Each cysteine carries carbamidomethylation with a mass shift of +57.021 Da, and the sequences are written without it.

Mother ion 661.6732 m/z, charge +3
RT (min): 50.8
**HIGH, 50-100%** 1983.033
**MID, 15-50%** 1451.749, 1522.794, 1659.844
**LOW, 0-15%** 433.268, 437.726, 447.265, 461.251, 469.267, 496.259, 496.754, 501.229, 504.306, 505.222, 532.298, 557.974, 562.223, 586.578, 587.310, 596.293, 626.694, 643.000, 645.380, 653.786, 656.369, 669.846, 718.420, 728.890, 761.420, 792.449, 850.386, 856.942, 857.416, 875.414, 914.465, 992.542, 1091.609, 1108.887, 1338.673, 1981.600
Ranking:
#1 [Gln->pyro-Glu]-QIVHALFAEVPDRYGER, probability 90%
PTMs: cyclisation to pyroglutamate on the N-terminus
Chemical formula: C90H135N25O26
Theoretical neutral mass: 1982.0010 Da
Precursor mass error: -1.6 ppm
Matched intensity: 84%
Backbone bonds with an ion: 7 of 16
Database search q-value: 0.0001
Neutral mass: 1981.998 Da
Residues whose order the peaks leave open: Q1-V3, A8-E9, P11-R17
What each peak is: y8^2 = 496.259 | y10^2 = 596.293 | y11 = 1338.673 | y11^2 = 669.846 | y12 = 1451.749 | y13 = 1522.794 | y14 = 1659.844 | b4 = 461.251 | b5 = 532.298 | b6 = 645.380 | b7 = 792.449 | b9 = 992.542 | b9^2 = 496.754 | b10 = 1091.609 | y7-NH3 = 875.414 | y7-H2O^2 = 437.726 | p = 1983.033

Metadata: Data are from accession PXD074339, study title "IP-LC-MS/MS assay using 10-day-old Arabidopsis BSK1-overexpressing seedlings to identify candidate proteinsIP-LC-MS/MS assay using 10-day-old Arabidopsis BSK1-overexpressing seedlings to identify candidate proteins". Taxon: Arabidopsis thaliana. Sample details: material: seedlings; time: 10 days; extract: anti-GFP immunoprecipitation. Digestion: trypsin. MS2 spectra: CID, acquired on timsTOF Pro.